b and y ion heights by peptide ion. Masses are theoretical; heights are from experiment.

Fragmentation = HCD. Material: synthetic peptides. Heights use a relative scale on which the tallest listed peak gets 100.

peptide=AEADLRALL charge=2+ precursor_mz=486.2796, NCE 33
132.102 <11> <y(1)>
201.087 <56> <b(2)>
245.186 <3> <y(2)>
272.124 <4> <b(3)>
328.672 <1> <b(6)++>
364.190 <1> <b(7)++>
387.151 <1> <b(4)>
472.324 <12> <y(4)>
585.408 <82> <y(5)>
656.336 <6> <b(6)>
700.435 <34> <y(6)>
727.373 <10> <b(7)>
771.472 <100> <y(7)>
840.457 <7> <b(8)>
900.515 <7> <y(8)>

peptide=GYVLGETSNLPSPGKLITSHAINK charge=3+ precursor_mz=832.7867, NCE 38
147.113 <9> <y(1)>
221.092 <100> <b(2)>
261.156 <25> <y(2)>
320.160 <51> <b(3)>
374.240 <11> <y(3)>
445.277 <10> <y(4)>
582.336 <9> <y(5)>
639.880 <11> <y(12)++>
669.368 <10> <y(6)>
683.396 <3> <y(13)++>
731.922 <8> <y(14)++>
770.416 <13> <y(7)>
788.464 <3> <y(15)++>
883.500 <10> <y(8)>
996.584 <8> <y(9)>
1032.558 <2> <y(20)++>
1124.679 <2> <y(10)>
1181.700 <3> <y(11)>
1278.753 <13> <y(12)>
1365.785 <5> <y(13)>
1462.838 <25> <y(14)>

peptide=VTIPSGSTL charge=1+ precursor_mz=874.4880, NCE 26
498.292 <1> <b(5)>
555.314 <2> <b(6)>
561.288 <100> <y(6)>
642.346 <3> <b(7)>
674.372 <11> <y(7)>
743.393 <3> <b(8)>

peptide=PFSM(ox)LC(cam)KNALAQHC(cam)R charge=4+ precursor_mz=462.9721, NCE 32
175.119 <27> <y(1)>
236.608 <31> <y(3)++>
245.128 <18> <b(2)>
300.637 <7> <y(4)++>
332.160 <18> <b(3)>
335.150 <47> <y(2)>
336.156 <30> <y(5)++>
392.698 <18> <y(6)++>
428.216 <24> <y(7)++>
472.209 <100> <y(3)>
479.196 <23> <b(4)>
485.238 <40> <y(8)++>
497.728 <16> <b(8)++>
506.576 <6> <y(12)+++>
533.246 <18> <b(9)++>
535.587 <35> <y(13)+++>
549.285 <27> <y(9)++>
584.609 <41> <y(14)+++>
592.280 <32> <b(5)>
600.267 <62> <y(4)>
629.301 <36> <y(10)++>
671.304 <89> <y(5)>
685.843 <27> <y(11)++>
752.311 <9> <b(6)>
759.360 <9> <y(12)++>
784.388 <13> <y(6)>
802.876 <10> <y(13)++>
855.425 <12> <y(7)>
969.468 <11> <y(8)>

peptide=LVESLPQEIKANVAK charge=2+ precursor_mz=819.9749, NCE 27
147.113 <4> <y(1)>
213.160 <14> <b(2)>
218.150 <4> <y(2)>
317.218 <1> <y(3)>
342.202 <7> <b(3)>
429.234 <14> <b(4)>
431.261 <1> <y(4)>
502.298 <3> <y(5)>
542.318 <5> <b(5)>
549.319 <26> <y(10)++>
605.861 <5> <y(11)++>
630.393 <6> <y(6)>
649.377 <8> <y(12)++>
713.899 <19> <y(13)++>
743.477 <4> <y(7)>
763.433 <5> <y(14)++>
872.520 <3> <y(8)>
1000.579 <1> <y(9)>
1097.631 <100> <y(10)>
1210.715 <3> <y(11)>
1297.747 <7> <y(12)>
1322.731 <1> <b(12)>
1421.800 <3> <b(13)>
1426.790 <7> <y(13)>
1492.837 <1> <b(14)>

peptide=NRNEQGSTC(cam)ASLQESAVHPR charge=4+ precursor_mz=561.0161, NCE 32
175.119 <13> <y(1)>
205.119 <4> <y(3)++>
254.653 <5> <y(4)++>
257.622 <19> <b(4)++>
271.151 <11> <b(2)>
272.172 <100> <y(2)>
290.172 <3> <y(5)++>
321.651 <12> <b(5)++>
333.688 <9> <y(6)++>
350.162 <19> <b(6)++>
385.194 <9> <b(3)>
393.678 <5> <b(7)++>
398.209 <7> <y(7)++>
409.231 <75> <y(3)>
444.202 <2> <b(8)++>
452.223 <14> <y(12)+++>
462.238 <18> <y(8)++>
485.905 <7> <y(13)+++>
508.299 <38> <y(4)>
514.237 <45> <b(4)>
518.780 <23> <y(9)++>
562.296 <59> <y(10)++>
579.336 <35> <y(5)>
597.815 <55> <y(11)++>
642.295 <45> <b(5)>
666.368 <70> <y(6)>
677.830 <52> <y(12)++>
699.317 <73> <b(6)>
728.354 <28> <y(13)++>
771.870 <9> <y(14)++>
786.349 <27> <b(7)>
795.411 <67> <y(7)>
800.381 <13> <y(15)++>
887.397 <18> <b(8)>
923.469 <58> <y(8)>
1036.553 <11> <y(9)>
1123.585 <17> <y(10)>
1194.623 <5> <y(11)>